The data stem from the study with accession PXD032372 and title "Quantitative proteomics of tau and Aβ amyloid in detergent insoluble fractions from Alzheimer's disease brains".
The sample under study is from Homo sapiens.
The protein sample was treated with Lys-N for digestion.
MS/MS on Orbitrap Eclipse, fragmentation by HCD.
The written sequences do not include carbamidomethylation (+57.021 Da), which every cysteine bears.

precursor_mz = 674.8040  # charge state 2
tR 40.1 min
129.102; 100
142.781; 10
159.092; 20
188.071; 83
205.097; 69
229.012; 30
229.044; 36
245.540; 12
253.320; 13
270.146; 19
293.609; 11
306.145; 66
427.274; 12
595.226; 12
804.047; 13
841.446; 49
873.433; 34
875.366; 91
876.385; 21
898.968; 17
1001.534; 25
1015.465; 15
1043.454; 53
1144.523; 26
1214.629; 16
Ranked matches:
* KTTGEENDPATW: fairly confident
Modified residues: none
Formula: C57H85N15O23
Calculated monoisotopic mass: 1347.5943 Da
Bonds covered: 3 of 11
Protein: Isoform 6 of Dynamin-1-like protein (DNM1L, O00429-6)
Peak labels:
205.097: y1
306.145: y2
875.366: b8
1043.454: b10
1144.523: b11
1015.465: a10
270.146: int. PAT
159.092: Imm-W